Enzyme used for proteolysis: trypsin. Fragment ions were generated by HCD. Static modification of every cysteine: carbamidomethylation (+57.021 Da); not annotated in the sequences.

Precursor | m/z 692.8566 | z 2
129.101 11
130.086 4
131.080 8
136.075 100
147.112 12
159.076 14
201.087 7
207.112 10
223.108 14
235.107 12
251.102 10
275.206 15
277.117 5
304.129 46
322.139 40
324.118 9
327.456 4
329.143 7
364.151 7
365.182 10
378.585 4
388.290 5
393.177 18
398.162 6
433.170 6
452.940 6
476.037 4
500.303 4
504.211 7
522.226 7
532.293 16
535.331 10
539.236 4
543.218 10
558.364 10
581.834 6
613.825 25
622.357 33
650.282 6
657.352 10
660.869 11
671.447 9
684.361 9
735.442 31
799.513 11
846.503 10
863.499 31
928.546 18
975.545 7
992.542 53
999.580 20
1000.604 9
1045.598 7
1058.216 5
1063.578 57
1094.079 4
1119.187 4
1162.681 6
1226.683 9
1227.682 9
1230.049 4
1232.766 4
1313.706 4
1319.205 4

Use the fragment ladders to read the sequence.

A neutral mass of 1383.699 Da follows from the precursor at m/z 692.8566 with charge 2+.

Series: y; read from: C-terminus; start: water plus a proton (19.018):
y1 147.112: +128.094 = K
y2 275.206: +128.094 = K
y3 388.290: +113.084 = L/I
y4 535.331: +147.041 = M(+15.99)
y5 622.357: +87.026 = S
y6 735.442: +113.085 = L/I
y7 863.499: +128.057 = Q
y8 992.542: +129.043 = E
y9 1063.578: +71.036 = A
Remainder from the last y ion to MH+: 321.13 = a stretch that the mass alone does not identify

b series (read from the N-terminus; start 1.007, a proton):
b2 159.076: +158.069 = a gap, perhaps A + S, or G + T
b3 322.139: +163.063 = Y
b4 393.177: +71.038 = A
b6 650.282: +257.105 = a gap, perhaps A + W, or E + Q

That gives (158.069 Da)YAEQLSM[+15.9949]LKK; these steps do not settle the rest. Any L could be I.

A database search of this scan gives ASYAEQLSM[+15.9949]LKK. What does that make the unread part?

- AS: calculated 158.069, observed 158.069
Its calculated mass is 1383.707 Da, and the precursor gives 1383.699.

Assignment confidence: 90%
Assignments: y1-H2O = 129.10, y1-NH3 = 130.09, a2 = 131.08, immonium Y = 136.08, y1 = 147.11, b2 = 159.08, internal AE = 201.09, internal YA-CO = 207.11, internal SY-CO = 223.11, internal YA = 235.11, internal SY = 251.10, y2 = 275.21, b3-H2O = 304.13, b3 = 322.14, internal AEQ = 329.14, internal YAE = 364.15, a4 = 365.18, y3 = 388.29, b4 = 393.18, b5-H2O = 504.21, y9(2+) = 532.29, y4 = 535.33, y10(2+) = 613.83, y5 = 622.36, b6 = 650.28, y6-CH4SO = 671.45, y6 = 735.44, y7 = 863.50, y8-CH4SO = 928.55, y8 = 992.54, y9-CH4SO = 999.58, y9 = 1063.58